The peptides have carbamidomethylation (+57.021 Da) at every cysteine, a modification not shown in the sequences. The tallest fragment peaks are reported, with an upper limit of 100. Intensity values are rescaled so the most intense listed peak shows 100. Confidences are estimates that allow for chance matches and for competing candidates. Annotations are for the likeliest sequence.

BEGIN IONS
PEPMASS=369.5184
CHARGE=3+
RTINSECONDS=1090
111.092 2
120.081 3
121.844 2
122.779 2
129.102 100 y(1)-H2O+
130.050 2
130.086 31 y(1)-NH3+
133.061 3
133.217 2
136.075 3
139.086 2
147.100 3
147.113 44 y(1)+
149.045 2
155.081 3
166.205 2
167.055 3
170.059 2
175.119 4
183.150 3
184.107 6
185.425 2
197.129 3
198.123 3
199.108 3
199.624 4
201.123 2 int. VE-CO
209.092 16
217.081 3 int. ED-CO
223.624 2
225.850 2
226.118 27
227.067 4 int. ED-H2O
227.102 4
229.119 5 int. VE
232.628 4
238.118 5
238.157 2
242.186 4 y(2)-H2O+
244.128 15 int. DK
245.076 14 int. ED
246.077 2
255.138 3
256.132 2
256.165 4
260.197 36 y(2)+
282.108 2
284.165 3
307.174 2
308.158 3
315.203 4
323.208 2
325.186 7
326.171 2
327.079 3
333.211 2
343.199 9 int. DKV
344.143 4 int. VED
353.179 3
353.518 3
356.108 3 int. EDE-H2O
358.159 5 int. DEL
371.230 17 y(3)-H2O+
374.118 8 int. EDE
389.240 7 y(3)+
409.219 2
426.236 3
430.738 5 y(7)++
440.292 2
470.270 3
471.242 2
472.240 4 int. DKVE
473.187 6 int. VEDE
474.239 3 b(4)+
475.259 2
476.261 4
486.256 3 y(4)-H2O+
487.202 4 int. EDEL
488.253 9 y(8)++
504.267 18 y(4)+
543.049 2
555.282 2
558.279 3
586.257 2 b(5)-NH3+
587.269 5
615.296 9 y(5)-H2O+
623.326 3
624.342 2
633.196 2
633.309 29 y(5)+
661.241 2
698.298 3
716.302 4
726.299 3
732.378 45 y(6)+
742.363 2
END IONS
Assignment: MDKVEDELK, 0.99
Formula: C46H79N11O18S
Theoretical neutral mass: 1105.5325 Da
Intensity explained: 66%
Bonds covered: 8 of 8
Source protein: Structural maintenance of chromosomes protein 1A (SMC1A, Q14683)
Residues: 256-264
Species: Homo sapiens
Measured neutral mass: 1105.533 Da
Stretches of unproven order: none

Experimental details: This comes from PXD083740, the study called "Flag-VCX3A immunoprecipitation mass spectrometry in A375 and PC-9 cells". The sample material stems from Homo sapiens. Sample conditions: material: nuclear extract; genotype: doxycycline-inducible 3xFlag-VCX3A; extract: anti-Flag immunoprecipitate. The protease used was trypsin. The peptide ions were fragmented by HCD; the mass spectrometer was Q Exactive HF.